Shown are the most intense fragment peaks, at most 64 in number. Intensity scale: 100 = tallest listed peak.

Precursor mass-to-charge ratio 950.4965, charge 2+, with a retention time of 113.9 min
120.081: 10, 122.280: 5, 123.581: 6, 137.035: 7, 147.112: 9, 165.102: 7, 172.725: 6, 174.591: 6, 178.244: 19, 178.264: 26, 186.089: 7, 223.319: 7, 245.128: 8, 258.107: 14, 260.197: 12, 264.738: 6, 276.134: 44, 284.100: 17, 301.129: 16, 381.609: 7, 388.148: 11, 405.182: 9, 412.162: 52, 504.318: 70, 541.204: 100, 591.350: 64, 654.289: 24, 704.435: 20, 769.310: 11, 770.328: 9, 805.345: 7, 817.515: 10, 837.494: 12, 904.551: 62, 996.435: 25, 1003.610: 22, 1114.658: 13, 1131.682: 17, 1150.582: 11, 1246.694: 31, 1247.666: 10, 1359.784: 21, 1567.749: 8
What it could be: not identified
Precursor neutral mass: 1898.978 Da

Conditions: Yeast (Saccharomyces cerevisiae) strains expressing HA-tagged Tom40 or a Tom40-18 variant were compared with a pdr5-deletion strain carrying the empty p426-ADH vector, four replicates each. The design likely probes proteins associated with the mitochondrial outer membrane translocase Tom40. The protease here was trypsin. Acquired with HCD fragmentation.